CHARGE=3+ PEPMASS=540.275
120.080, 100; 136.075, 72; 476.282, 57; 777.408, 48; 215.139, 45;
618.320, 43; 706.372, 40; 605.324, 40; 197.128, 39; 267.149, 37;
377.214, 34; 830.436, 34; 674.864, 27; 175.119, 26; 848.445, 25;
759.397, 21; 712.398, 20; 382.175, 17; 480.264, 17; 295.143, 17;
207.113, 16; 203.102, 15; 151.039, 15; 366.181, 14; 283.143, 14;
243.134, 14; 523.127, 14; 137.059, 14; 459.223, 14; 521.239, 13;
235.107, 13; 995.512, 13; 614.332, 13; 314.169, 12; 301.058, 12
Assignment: EIAYFFAATEVTTR [almost certain]
Formula: C75H111N17O23
Monoisotopic mass: 1617.8039 Da
Intensity explained: 75%
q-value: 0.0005
Neutral mass: 1617.803 Da
Peak labels:
  175.119 y1+
  377.214 y3+
  476.282 y4+
  605.324 y5+
  706.372 y6+
  777.408 y7+
  848.445 y8+
  995.512 y9+
  243.134 b2+
  314.169 b3+
  759.397 y7-H2O+
  830.436 y8-H2O+
  459.223 b4-H2O+
  215.139 a2+
  203.102 internal TT
  207.113 internal AY-CO
  235.107 internal AY
  267.149 internal FF-CO
  295.143 internal FF
  366.181 internal FFA
  382.175 internal AYF
  120.080 F immonium
  136.075 Y immonium

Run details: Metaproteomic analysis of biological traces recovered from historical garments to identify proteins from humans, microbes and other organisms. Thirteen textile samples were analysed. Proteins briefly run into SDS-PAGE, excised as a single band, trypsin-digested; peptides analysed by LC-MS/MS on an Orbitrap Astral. Experimental condition: material: biological traces on historical clothing; extract: SDS-PAGE single band, trypsin digest. The digestion used trypsin. The experiment used Orbitrap Astral as its mass spectrometer.